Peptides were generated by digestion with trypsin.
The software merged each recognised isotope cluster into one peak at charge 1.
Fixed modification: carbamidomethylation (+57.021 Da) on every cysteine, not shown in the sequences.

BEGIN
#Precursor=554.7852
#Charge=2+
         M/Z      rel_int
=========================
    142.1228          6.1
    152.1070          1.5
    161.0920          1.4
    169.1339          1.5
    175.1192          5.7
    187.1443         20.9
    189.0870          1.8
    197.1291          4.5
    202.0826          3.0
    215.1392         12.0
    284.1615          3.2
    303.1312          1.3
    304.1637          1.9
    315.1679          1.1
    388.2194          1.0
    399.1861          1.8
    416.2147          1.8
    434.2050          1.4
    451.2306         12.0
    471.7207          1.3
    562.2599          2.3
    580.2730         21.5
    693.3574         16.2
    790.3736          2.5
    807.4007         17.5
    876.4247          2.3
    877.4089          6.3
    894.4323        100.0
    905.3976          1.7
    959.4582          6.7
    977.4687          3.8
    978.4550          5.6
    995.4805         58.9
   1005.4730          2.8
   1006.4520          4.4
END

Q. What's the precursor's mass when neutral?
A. Using (m/z − 1.00728) × 2, the mass is 1107.556 Da.

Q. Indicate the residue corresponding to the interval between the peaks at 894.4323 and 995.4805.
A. That is a gap of 101.0482, so it matches threonine (T) (residue mass 101.0477).

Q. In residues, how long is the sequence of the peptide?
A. 9 residues in total.

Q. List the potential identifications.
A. ITSNLEFER, probability 0.99

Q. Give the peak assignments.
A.
161.0920	internal TS-CO
175.1192	y1+
187.1443	a2+
189.0870	internal TS
197.1291	b2-H2O+
202.0826	internal SN
215.1392	b2+
284.1615	b3-H2O+
303.1312	internal TSN
304.1637	y2+
315.1679	internal SNL
388.2194	a4+
399.1861	b4-NH3+
416.2147	b4+
434.2050	y3-NH3+
451.2306	y3+
562.2599	y4-H2O+
580.2730	y4+
693.3574	y5+
790.3736	y6-NH3+
807.4007	y6+
876.4247	y7-H2O+
877.4089	y7-NH3+
894.4323	y7+
977.4687	y8-H2O+
978.4550	y8-NH3+
995.4805	y8+